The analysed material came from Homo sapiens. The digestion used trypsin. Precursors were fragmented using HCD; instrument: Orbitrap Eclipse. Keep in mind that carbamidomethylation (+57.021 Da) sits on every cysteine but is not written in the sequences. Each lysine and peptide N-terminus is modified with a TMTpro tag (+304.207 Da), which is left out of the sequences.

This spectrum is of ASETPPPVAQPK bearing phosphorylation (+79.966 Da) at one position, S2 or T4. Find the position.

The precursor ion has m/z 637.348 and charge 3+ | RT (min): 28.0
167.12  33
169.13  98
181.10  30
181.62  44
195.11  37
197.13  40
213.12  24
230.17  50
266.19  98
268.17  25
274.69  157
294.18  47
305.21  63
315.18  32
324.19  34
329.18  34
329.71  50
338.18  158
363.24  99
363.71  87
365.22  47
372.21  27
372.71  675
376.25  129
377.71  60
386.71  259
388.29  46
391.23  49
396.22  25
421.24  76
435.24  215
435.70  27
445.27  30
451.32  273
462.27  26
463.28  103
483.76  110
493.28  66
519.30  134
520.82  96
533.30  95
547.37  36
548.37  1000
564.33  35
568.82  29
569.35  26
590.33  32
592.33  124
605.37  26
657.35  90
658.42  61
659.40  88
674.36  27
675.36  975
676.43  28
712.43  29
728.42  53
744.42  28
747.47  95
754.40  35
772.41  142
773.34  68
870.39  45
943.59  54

Putting the modification on T4 matches b2 at 463.28 and b3 at 592.33; putting it on S2 does not. T4 is the site: ASET(+79.97)PPPVAQPK.

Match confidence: 99%
Peak assignments: 167.12 [internal PP-CO], 169.13 [internal PV-CO], 195.11 [internal PP], 197.13 [internal PV], 268.17 [internal PVA], 274.69 [y2 2+], 294.18 [internal PPV], 305.21 [cleaved tag], 365.22 [internal PPVA], 376.25 [b1], 391.23 [internal PPPV], 396.22 [internal PVAQ], 445.27 [b2-H2O], 451.32 [y1], 462.27 [internal PPPVA], 463.28 [b2], 493.28 [internal PPVAQ], 520.82 [y7 2+], 548.37 [y2], 564.33 [a3], 569.35 [y8 2+], 590.33 [internal PPPVAQ], 592.33 [b3], 658.42 [y3-H2O], 659.40 [y3-NH3], 675.36 [b4-H3PO4], 676.43 [y3], 747.47 [y4], 772.41 [b5-H3PO4], 773.34 [b4], 870.39 [b5], 943.59 [y6]